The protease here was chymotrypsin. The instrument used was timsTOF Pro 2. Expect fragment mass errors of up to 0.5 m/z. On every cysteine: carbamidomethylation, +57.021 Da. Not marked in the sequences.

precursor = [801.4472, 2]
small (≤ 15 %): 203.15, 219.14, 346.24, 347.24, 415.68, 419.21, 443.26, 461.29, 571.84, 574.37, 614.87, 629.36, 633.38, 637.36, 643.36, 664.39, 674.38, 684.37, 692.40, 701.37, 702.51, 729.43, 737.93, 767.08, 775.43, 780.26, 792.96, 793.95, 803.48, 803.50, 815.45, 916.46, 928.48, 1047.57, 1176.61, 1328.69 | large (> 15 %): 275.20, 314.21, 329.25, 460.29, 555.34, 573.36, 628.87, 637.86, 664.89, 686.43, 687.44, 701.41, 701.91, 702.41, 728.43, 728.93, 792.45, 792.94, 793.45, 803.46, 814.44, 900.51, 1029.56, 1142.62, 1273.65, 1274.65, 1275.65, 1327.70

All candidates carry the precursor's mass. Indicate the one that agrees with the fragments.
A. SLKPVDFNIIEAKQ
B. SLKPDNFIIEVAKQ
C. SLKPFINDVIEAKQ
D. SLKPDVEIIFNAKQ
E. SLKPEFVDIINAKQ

E, that is, SLKPEFVDIINAKQ. Per candidate, the matched b and y ions number 12 for A, 13 for B, 16 for C, 14 for D and 22 for E.

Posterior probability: 99%
Ion assignments: y2 = 275.20, y3 = 346.24, y4 = 460.29, y5 = 573.36, y6 = 686.43, y8 = 900.51, y9 = 1047.57, y10 = 1176.61, y11 = 1273.65, y11++ = 637.36, y12++ = 701.41, b3 = 329.25, b5 = 555.34, b8 = 916.46, b9 = 1029.56, b10 = 1142.62, b12 = 1327.70, b12++ = 664.39, b13++ = 728.43, y4-NH3 = 443.26, y12-H2O++ = 692.40, b6-H2O = 684.37, a6 = 674.38, p-H2O++ = 792.45, y4 13C = 461.29, y5 13C = 574.37, b12 13C = 1328.69